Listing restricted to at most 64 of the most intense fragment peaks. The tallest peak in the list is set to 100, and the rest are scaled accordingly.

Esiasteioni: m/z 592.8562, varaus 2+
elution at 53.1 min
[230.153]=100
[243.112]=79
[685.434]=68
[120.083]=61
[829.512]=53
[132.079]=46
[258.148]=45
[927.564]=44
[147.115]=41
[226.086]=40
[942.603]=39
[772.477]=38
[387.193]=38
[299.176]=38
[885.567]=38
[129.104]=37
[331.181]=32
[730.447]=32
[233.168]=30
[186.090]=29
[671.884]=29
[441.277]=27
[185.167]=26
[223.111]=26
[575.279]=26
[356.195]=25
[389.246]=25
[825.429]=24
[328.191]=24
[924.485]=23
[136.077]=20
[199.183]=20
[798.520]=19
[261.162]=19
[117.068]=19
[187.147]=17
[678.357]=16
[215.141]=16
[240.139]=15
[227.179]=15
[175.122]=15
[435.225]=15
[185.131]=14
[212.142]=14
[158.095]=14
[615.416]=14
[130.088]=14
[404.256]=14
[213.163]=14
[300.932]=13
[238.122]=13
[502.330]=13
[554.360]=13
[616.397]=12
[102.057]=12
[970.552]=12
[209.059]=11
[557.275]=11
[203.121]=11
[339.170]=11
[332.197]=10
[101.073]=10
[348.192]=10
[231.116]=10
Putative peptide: NQIVDIIIEK
Posterior probability: 0.99
Modified residues: none
Theoretical neutral mass: 1183.6812 Da
Matched intensity: 33%
Bond coverage: 7 of 9
Protein's organism: Carnobacterium divergens
Observed mass: 1183.698 Da
Cleavage: one end was not made by the enzyme
Stretches of unproven order: N1-Q2, I8-E9
Ions assigned: 147.115: y1; 389.246: y3; 502.330: y4; 615.416: y5; 730.447: y6; 829.512: y7; 942.603: y8; 243.112: b2; 356.195: b3; 129.104: y1-H2O; 130.088: y1-NH3; 258.148: y2-H2O; 226.086: b2-NH3; 339.170: b3-NH3; 328.191: internal IVD; 441.277: internal IVDI; 101.073: imm. Q; 102.057: imm. E

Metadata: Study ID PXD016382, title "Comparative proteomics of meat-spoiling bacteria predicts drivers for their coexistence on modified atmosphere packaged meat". Sample details: material: bacterial cells; medium: meat simulation medium; time: exponential growth phase. Protein digestion was performed with trypsin. These are HCD spectra acquired on Q Exactive HF-X.